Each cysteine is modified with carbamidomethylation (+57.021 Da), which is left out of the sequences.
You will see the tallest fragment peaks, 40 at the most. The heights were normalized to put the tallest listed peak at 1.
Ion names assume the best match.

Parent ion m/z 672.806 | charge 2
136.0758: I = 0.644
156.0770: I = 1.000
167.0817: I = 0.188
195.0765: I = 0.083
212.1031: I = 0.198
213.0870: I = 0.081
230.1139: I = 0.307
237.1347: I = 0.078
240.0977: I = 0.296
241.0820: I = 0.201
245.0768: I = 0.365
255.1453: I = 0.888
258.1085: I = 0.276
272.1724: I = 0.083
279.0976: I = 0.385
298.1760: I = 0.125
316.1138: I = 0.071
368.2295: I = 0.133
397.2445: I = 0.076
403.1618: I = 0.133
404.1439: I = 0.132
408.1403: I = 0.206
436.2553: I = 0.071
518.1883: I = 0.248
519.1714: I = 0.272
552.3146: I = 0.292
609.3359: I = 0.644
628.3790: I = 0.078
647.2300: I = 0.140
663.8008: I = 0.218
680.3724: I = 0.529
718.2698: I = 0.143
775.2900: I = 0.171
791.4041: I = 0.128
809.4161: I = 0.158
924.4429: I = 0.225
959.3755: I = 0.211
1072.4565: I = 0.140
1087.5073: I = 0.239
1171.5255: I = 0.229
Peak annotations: 156.0770 (y1), 255.1453 (y2), 136.0758 (Imm-Y), 609.3359 (y6), 680.3724 (y7), 279.0976 (int YD), 245.0768 (int DE), 230.1139 (a2), 240.0977 (b2-H2O), 552.3146 (y5), 258.1085 (b2), 519.1714 (b4-NH3), 518.1883 (b4-H2O), 1087.5073 (y10), 1171.5255 (b11-H2O), 924.4429 (y9), 663.8008 (precursor-H2O^2+), 959.3755 (b9-H2O), 408.1403 (int EYD), 241.0820 (b2-NH3), 775.2900 (b7-H2O), 809.4161 (y8), 718.2698 (b6-H2O), 1072.4565 (b10-H2O), 647.2300 (b5-H2O), 368.2295 (y3), 403.1618 (b3-H2O), 404.1439 (b3-NH3), 791.4041 (y8-H2O), 298.1760 (int PSI), 237.1347 (y2-H2O), 397.2445 (int PSIV), 316.1138 (int DEA)
Proposed peptide: QEYDEAGPSIVH - very high
Modified residues: none | Molecular formula: C58H85N15O22 | Calculated monoisotopic mass: 1343.5994 Da | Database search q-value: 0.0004 | Precursor neutral mass: 1343.597 Da | Specificity: one end was not made by the enzyme | Residues whose order the peaks leave open: Q1-E2, P8-S9

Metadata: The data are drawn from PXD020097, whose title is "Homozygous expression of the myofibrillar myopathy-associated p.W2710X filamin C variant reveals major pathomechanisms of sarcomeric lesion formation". This sample is of Mus musculus origin. Sample details: material: soleus muscle fiber sarcoplasm, laser-microdissected; extract: tryptic digest. The proteins had been digested by trypsin. Tandem mass spectra were obtained on Q Exactive.